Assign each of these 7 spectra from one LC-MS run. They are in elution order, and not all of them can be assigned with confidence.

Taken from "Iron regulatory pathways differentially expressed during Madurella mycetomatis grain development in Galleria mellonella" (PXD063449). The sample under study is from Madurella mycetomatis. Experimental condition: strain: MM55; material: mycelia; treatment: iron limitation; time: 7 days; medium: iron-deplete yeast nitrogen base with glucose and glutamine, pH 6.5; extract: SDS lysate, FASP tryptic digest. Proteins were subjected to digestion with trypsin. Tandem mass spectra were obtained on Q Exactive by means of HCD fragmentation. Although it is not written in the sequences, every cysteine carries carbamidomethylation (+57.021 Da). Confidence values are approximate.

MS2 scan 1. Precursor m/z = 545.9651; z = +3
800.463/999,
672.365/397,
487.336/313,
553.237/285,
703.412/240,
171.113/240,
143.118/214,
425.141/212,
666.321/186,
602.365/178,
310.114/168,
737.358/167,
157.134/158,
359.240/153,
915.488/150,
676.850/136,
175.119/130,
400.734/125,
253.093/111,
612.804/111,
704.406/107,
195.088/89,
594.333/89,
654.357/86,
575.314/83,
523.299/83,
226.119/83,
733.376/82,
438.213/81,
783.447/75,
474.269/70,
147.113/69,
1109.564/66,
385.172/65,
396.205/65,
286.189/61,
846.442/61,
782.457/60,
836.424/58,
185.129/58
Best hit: no confident match

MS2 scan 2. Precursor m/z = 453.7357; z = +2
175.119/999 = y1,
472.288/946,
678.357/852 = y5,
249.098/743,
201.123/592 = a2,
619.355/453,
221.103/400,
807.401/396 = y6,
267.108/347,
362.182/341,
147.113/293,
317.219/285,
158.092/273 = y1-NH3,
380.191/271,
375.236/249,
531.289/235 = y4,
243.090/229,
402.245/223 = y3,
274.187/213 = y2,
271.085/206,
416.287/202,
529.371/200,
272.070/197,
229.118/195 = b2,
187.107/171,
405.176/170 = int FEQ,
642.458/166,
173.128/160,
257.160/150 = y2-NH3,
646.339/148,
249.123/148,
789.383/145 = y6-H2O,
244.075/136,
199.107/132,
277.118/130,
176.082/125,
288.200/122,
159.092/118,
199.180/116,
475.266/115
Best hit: VEFEQVR, probability 0.98
From protein: DNA topoisomerase 2 (MMYC01_208702, A0A175VTD9)
Residues the ladder does not order: none

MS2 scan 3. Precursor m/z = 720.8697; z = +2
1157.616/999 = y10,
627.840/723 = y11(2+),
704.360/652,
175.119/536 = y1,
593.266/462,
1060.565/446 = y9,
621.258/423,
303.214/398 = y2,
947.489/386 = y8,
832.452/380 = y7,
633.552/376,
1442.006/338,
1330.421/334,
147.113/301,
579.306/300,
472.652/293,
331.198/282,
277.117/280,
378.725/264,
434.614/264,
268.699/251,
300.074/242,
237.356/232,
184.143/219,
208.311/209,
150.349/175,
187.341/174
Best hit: DAPPLDETVAEKR, probability 0.99
From protein: Homeotic protein female sterile (MMYC01_204041, A0A175W5W6)
Residues the ladder does not order: D1-A2, E7-E11

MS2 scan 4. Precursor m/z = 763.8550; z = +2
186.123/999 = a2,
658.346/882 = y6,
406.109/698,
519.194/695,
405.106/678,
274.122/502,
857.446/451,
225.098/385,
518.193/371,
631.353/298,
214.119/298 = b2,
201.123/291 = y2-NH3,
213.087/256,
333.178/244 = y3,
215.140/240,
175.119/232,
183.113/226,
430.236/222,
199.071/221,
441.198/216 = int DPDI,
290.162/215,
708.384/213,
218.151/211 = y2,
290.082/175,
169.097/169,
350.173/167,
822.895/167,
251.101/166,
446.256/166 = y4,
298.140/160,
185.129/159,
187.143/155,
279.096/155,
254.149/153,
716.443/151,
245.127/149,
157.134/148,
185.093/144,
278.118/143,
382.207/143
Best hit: NVYDYVDPDIDAK, probability 0.60

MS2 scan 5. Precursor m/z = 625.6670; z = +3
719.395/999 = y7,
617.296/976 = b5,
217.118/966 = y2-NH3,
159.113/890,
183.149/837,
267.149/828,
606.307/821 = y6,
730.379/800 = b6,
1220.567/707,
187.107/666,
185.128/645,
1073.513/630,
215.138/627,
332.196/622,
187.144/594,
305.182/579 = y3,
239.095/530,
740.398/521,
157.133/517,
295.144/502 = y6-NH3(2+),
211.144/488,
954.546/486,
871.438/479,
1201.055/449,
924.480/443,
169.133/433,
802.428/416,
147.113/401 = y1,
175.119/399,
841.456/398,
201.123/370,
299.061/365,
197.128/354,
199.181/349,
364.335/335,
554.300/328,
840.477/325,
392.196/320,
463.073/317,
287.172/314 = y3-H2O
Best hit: KMDELLANQLLDSVASK, probability 0.90
From protein: Pseudouridine synthase I TruA alpha/beta domain-containing protein (MMYC01_205705, A0A175W1H6)
Residues the ladder does not order: K1-L5, A7-L10, D12-V14, A15-S16

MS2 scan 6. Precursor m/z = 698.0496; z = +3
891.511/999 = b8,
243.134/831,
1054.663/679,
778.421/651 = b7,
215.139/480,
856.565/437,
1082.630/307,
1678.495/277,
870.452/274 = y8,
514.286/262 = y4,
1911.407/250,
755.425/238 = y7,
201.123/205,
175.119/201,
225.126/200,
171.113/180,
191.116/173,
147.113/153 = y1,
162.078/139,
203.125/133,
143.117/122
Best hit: DAQRPPILFALDGLAHVMK, probability 0.90
From protein: Small ribosomal subunit protein mS29 (MMYC01_204566, A0A175W4R9)
Residues the ladder does not order: D1-I7, F9-L11, G13-A15, H16-M18

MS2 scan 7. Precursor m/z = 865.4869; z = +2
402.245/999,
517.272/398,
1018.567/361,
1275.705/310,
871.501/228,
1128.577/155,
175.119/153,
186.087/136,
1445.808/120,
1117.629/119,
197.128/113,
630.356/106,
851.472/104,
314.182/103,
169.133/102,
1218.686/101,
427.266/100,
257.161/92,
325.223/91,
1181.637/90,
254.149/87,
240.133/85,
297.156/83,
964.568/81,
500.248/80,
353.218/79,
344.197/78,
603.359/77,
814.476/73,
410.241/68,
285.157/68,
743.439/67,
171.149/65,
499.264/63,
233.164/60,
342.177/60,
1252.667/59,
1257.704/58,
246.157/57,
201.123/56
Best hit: unknown